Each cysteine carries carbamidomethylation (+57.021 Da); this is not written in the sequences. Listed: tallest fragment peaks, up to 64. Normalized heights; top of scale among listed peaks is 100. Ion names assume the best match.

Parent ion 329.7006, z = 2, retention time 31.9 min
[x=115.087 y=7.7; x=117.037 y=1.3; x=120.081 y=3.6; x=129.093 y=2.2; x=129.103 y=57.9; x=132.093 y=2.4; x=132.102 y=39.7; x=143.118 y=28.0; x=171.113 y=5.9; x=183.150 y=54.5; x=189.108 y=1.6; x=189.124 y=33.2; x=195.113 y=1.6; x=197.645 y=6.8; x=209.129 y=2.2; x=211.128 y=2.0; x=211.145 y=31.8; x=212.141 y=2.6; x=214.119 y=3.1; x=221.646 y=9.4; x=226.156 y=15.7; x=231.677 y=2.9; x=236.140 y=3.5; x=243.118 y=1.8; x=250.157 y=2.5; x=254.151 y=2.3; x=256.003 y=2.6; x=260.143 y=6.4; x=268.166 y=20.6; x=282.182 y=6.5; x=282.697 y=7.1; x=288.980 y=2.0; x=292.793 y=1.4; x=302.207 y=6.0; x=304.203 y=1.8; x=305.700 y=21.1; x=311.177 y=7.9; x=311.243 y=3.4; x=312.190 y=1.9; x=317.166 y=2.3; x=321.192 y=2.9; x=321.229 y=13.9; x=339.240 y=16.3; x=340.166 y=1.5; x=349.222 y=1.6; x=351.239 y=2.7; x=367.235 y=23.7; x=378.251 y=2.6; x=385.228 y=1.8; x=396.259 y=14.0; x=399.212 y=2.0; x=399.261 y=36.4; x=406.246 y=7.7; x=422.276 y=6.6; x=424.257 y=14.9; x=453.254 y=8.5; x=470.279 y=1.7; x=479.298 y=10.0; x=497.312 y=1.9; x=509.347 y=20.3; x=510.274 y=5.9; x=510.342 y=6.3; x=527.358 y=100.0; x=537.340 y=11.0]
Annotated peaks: y1 +L = 132.10, y2 +G = 189.12, y3 +I = 302.21, y4 +P = 399.26, y5 +K = 527.36, b2 +MK = 260.14, b4 +PI = 470.28, y2-H2O = 171.11, b2-NH3 = 243.12, b4-NH3 = 453.25, b5-NH3 = 510.27, precursor-NH3²⁺ = 321.19, PIG internal = 268.17, KPI internal = 339.24, KPIG internal = 396.26
Candidate peptides:
#1 MKPIGL (high)
Calculated mass: 657.3884 Da; Error: -2.6 ppm; Cleavages seen: 5 of 5; Source protein: Receptor-type tyrosine-protein phosphatase R (PTPRR, Q15256); Protein positions: 328-333; Residues whose order the peaks leave open: none

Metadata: Sample from Homo sapiens. Fragmentation = HCD.